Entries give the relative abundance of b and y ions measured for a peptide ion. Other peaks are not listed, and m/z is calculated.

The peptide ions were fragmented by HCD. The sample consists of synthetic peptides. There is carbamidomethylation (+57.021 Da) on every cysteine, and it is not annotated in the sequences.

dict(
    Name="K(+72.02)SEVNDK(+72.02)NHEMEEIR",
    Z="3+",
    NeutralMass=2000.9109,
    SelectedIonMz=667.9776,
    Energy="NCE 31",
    peaks=[(175.119,663,"y1"),(209.126,13,"y3 2+"),(288.155,289,"b2"),(288.203,539,"y2"),(373.172,29,"b6 2+"),(417.198,309,"b3"),(417.246,76,"y3"),(472.219,35,"y7 2+"),(546.288,140,"y4"),(629.298,113,"y9 2+"),(630.309,123,"b5"),(663.302,20,"b10 2+"),(677.329,136,"y5"),(686.812,13,"y10 2+"),(743.833,445,"y11 2+"),(745.336,118,"b6"),(793.367,393,"y12 2+"),(806.371,225,"y6"),(857.889,502,"y13 2+"),(901.405,999,"y14 2+"),(943.430,175,"y7"),(945.452,54,"b7"),(1057.473,152,"y8"),(1257.589,42,"y9"),(1372.616,97,"y10")]
)

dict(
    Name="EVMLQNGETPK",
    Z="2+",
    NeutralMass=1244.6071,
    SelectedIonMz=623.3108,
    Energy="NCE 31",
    peaks=[(147.113,271,"y1"),(229.118,999,"b2"),(244.166,728,"y2"),(345.213,218,"y3"),(360.159,252,"b3"),(387.193,46,"y7 2+"),(443.735,38,"y8 2+"),(473.243,58,"b4"),(509.255,42,"y9 2+"),(531.277,228,"y5"),(558.790,44,"y10 2+"),(645.320,603,"y6"),(715.344,28,"b6"),(773.379,753,"y7"),(886.463,384,"y8"),(1017.503,381,"y9"),(1116.572,4,"y10")]
)

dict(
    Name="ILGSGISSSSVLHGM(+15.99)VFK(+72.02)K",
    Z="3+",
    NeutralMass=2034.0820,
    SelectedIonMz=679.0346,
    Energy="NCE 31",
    peaks=[(147.113,688,"y1"),(227.175,999,"b2"),(284.197,227,"b3"),(347.229,305,"y2"),(428.250,131,"b5"),(467.744,83,"y7 2+"),(494.297,153,"y3"),(524.286,160,"y8 2+"),(593.366,63,"y4"),(617.337,87,"y10 2+"),(619.841,31,"b13 2+"),(628.366,15,"b7"),(648.351,20,"b14 2+"),(660.853,138,"y11 2+"),(704.369,345,"y12 2+"),(721.869,31,"b15 2+"),(747.885,579,"y13 2+"),(797.423,229,"y6"),(804.427,21,"y14 2+"),(832.937,293,"y15 2+"),(876.453,139,"y16 2+"),(889.463,7,"b10"),(904.964,954,"y17 2+"),(934.482,479,"y7"),(961.506,234,"y18 2+"),(988.531,31,"b11"),(1047.566,251,"y8"),(1146.634,58,"y9"),(1233.666,105,"y10"),(1320.698,117,"y11"),(1407.730,136,"y12"),(1442.731,5,"b15"),(1494.762,96,"y13")]
)

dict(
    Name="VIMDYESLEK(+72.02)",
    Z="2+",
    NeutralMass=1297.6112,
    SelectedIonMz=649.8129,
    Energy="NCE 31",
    peaks=[(213.160,865,"b2"),(348.177,166,"y2"),(461.261,83,"y3"),(478.216,3,"y7 2+"),(543.737,21,"y8 2+"),(548.293,265,"y4"),(600.279,3,"y9 2+"),(622.291,8,"b5"),(677.335,98,"y5"),(840.399,206,"y6"),(955.425,296,"y7"),(1086.466,999,"y8"),(1199.550,59,"y9")]
)